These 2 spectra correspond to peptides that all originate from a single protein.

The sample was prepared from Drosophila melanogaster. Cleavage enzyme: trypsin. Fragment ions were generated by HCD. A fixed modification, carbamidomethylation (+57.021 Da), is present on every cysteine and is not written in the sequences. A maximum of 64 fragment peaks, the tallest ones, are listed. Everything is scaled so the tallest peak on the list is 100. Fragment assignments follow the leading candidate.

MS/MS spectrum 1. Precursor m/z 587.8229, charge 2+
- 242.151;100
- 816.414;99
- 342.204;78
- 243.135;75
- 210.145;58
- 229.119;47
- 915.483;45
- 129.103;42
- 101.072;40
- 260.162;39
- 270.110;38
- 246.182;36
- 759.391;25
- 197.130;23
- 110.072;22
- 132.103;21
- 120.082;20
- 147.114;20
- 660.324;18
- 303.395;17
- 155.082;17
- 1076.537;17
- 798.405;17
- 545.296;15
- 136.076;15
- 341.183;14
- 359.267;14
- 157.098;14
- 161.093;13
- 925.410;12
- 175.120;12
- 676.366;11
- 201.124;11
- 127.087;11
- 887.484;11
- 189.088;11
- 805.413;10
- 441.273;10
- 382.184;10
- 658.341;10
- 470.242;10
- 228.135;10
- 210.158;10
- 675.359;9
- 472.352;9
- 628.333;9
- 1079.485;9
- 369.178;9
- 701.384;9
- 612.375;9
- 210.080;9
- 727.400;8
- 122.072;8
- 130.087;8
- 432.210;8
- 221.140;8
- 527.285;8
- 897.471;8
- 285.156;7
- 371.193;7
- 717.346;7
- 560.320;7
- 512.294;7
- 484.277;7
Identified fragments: y1 +L (132.10), y2 +Q (260.16), b2 +TS (189.09), b4 +DK (432.21), b5 +L (545.30), b6 +D (660.32), b7 +V (759.39), b8 +G (816.41), b9 +V (915.48), y2-H2O (242.15), y2-NH3 (243.14), y3-NH3 (342.20), b5-H2O (527.29), b7-H2O^2+ (371.19), b8-H2O (798.41), b9-H2O (897.47), a2 (161.09), a9 (887.48), int(GVQ) (285.16), immonium Q (101.07)
Rank 1: TSDKLDVGVQL
Match probability: 0.99
Competing matches: n/a

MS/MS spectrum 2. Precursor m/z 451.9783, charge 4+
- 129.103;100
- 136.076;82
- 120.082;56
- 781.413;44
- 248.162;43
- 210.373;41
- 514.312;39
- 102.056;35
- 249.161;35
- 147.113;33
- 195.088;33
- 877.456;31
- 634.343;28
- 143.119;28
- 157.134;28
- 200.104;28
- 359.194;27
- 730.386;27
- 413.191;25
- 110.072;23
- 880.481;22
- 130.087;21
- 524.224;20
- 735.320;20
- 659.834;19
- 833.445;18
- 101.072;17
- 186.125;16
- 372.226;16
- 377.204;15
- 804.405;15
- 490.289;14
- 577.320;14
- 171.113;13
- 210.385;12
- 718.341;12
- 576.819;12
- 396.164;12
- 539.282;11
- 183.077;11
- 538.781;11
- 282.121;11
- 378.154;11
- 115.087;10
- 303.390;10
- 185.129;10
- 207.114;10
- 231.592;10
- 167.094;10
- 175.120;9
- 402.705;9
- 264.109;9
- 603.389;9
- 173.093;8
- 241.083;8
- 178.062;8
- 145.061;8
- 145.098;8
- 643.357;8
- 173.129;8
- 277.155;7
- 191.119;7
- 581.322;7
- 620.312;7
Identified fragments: y1 +K (147.11), y2 +T (248.16), y3 +E (377.20), y4 +L (490.29), y5 +S (577.32), y6 +G (634.34), y7 +F (781.41), y8 +V (880.48), y11^2+ +SGK (576.82), b2 +GH (195.09), b3 +S (282.12), b4 +N (396.16), b5 +Q (524.22), y1-H2O (129.10), y1-NH3 (130.09), y3-H2O (359.19), b3-H2O (264.11), b4-H2O (378.15), a2 (167.09), int(SGKV) (372.23), immonium Q (101.07), immonium E (102.06), immonium H (110.07), immonium F (120.08)
Rank 1: GHSNQESGKVFGSLETK
Match probability: 0.99
Competing matches: n/a

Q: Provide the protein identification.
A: Voltage-dependent anion-selective channel (porin, Q94920).

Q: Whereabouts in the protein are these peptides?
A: GHSNQESGKVFGSLETK (44-60), TSDKLDVGVQL (197-207).

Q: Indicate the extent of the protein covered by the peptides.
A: 10% of the sequence (28 out of 282 residues).